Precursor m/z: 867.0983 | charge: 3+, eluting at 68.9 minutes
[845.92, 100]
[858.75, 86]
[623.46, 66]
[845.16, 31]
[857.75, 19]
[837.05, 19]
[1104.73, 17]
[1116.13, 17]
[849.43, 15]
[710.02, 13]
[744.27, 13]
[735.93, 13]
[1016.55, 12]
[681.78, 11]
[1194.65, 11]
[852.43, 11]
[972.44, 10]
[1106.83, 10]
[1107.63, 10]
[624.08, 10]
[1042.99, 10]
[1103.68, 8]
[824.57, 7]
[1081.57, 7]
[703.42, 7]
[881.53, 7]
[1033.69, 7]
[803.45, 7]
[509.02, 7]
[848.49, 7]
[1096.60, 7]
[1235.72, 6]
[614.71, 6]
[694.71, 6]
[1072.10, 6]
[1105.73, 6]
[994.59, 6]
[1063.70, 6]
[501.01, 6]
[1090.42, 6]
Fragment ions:
1016.55: y10
509.02: y10^2+
703.42: y13^2+
881.53: b7
1081.57: b9
1194.65: b10
Top hit: GLYQQYQEAIQFNPGDLTLSEGK (60%)
Observed mass: 2598.273 Da

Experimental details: The biological material was derived from Acidithiobacillus caldus. Sample conditions: strain: DSM 8584; genome: GCF_000175575.2; setting: axenic continuous culture, 38 °C; medium: Mackintosh basal salt medium with 5 mM potassium tetrathionate, pH 2.0. The peptides result from digestion with trypsin. Note that the data were acquired on LTQ Orbitrap Elite with CID fragmentation. The fragment scans are low resolution (about ±0.5 m/z).